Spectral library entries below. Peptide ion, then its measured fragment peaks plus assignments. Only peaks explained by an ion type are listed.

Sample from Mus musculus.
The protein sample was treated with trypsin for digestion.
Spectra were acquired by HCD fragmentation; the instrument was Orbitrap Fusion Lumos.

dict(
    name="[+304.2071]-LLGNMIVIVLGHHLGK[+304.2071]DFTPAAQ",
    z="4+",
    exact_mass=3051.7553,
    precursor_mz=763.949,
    ms2={104.053: (2549, "imm M"), 110.071: (3203, "imm H"), 120.081: (887, "imm F"), 147.077: (1722, "y1"), 218.114: (1544, "y2"), 240.135: (1017, "int. PAA"), 305.215: (1278, "cleaved tag"), 386.204: (2473, "y4"), 418.299: (2556, "b1"), 531.383: (1180, "b2"), 588.407: (882, "b3"), 702.449: (10000, "b4"), 805.498: (984, "a5"), 833.490: (9473, "b5"), 841.952: (725, "y13++"), 898.491: (1048, "y14++"), 946.573: (2903, "b6"), 948.034: (907, "y15++"), 1004.574: (1335, "y16++"), 1045.645: (1751, "b7"), 1054.110: (1080, "y17++")}
)
Estimated confidence: 99%

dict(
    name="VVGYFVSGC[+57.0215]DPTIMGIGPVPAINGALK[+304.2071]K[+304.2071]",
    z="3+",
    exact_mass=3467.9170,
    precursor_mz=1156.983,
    ms2={120.081: (1984, "imm F"), 136.076: (1594, "imm Y"), 155.081: (916, "int. GP"), 169.097: (1056, "int. PA"), 171.113: (440, "int. GI"), 171.149: (1582, "a2"), 181.097: (1350, "int. PT-H2O"), 193.097: (803, "int. GY-CO"), 199.108: (863, "int. PT"), 199.144: (1906, "b2"), 219.149: (692, "int. FV-CO"), 221.092: (811, "int. GY"), 247.144: (970, "int. FV"), 254.150: (684, "int. GPV"), 256.166: (2366, "b3"), 276.065: (775, "int. C[+57.0215]D"), 282.182: (664, "int. PAI"), 283.145: (654, "int. YF-CO"), 294.182: (1267, "int. PVP"), 296.124: (786, "int. DPT-H2O"), 305.215: (797, "cleaved tag"), 311.138: (590, "int. YF"), 312.191: (1373, "int. PTI"), 314.136: (615, "int. DPT"), 320.161: (1807, "int. VGY"), 325.187: (882, "int. GIGP"), 333.086: (850, "int. GC[+57.0215]D"), 334.176: (499, "int. FVS"), 368.161: (4727, "int. GYF"), 391.235: (2267, "a4"), 419.230: (1104, "b4"), 420.120: (1853, "int. SGC[+57.0215]D"), 451.321: (2483, "y1"), 467.229: (3264, "int. VGYF"), 500.256: (470, "int. PTIMG"), 538.303: (1372, "a5"), 562.888: (1299, "y5++"), 566.299: (2233, "b5"), 619.909: (1184, "y6++"), 665.368: (458, "b6"), 676.451: (781, "y7++"), 751.983: (1074, "y9-NH3++"), 760.496: (10000, "y9++"), 858.560: (512, "y11++"), 883.625: (2620, "y2"), 887.068: (2257, "y12++"), 972.118: (698, "y14++"), 996.712: (1531, "y3"), 1037.635: (481, "y15++"), 1067.744: (813, "y4"), 1124.772: (2136, "y5"), 1221.778: (562, "y6-NH3"), 1238.812: (3564, "y6"), 1351.895: (1158, "y7"), 1422.929: (522, "y8"), 1519.984: (4346, "y9"), 1716.106: (536, "y11"), 1773.129: (992, "y12")}
)
Estimated confidence: 99%

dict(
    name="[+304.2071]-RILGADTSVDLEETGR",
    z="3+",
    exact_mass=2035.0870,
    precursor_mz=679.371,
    ms2={102.055: (545, "imm E"), 112.087: (482, "imm R-NH3"), 158.092: (1084, "y1-NH3"), 175.119: (3745, "y1"), 215.114: (444, "y2-NH3"), 215.139: (717, "int. LE-CO"), 231.162: (707, "b1++"), 232.140: (464, "y2"), 243.134: (743, "int. LE"), 305.215: (1428, "cleaved tag"), 316.162: (695, "y3-NH3"), 333.188: (3446, "y3"), 364.243: (455, "b4-NH3++"), 462.230: (1463, "y4"), 465.789: (10000, "b6++"), 507.801: (486, "b7-NH3++"), 550.822: (989, "b8-H2O++"), 557.376: (1704, "b2-NH3"), 559.828: (2484, "b8++"), 591.275: (1933, "y5"), 609.363: (1244, "b9++"), 666.876: (8771, "b10++"), 670.456: (699, "b3-NH3"), 673.366: (2271, "precursor-H2O+++"), 704.358: (6809, "y6"), 723.416: (1881, "b11++"), 727.478: (876, "b4-NH3"), 787.938: (1908, "b12++"), 819.386: (5016, "y7"), 852.456: (1411, "b13++"), 918.456: (1935, "y8"), 930.571: (657, "b6"), 1005.487: (2124, "y9"), 1088.523: (740, "y10-H2O"), 1106.533: (5997, "y10"), 1221.557: (767, "y11"), 1332.737: (733, "b10"), 1349.614: (1249, "y13"), 1462.699: (681, "y14"), 1575.783: (576, "y15")}
)
Estimated confidence: 99%

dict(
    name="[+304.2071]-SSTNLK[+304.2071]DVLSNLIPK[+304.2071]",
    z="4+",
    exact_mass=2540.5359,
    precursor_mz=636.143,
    ms2={184.073: (173, "int. SN-H2O"), 200.140: (149, "int. NL-CO"), 202.083: (328, "int. SN"), 228.135: (142, "int. NL"), 274.691: (2076, "y2++"), 305.215: (1392, "cleaved tag"), 315.167: (526, "int. LSN"), 392.248: (263, "b1"), 428.251: (219, "int. LSNL"), 451.321: (2850, "y1"), 479.281: (367, "b2"), 546.397: (120, "int. LK[+304.2071]"), 548.375: (10000, "y2"), 562.316: (154, "b3-H2O"), 580.328: (449, "b3"), 611.869: (211, "b6-NH3++"), 647.407: (146, "int. K[+304.2071]DV"), 661.460: (320, "y3"), 669.384: (198, "b7-NH3++"), 677.897: (5792, "b7++"), 694.371: (1304, "b4"), 727.430: (3363, "b8++"), 775.466: (146, "b9-NH3++"), 783.974: (1355, "b9++"), 807.457: (344, "b5"), 818.484: (685, "b10-H2O++"), 827.489: (668, "b10++"), 875.504: (778, "b11-H2O++"), 884.511: (3174, "b11++"), 941.053: (1052, "b12++")}
)
Estimated confidence: 99%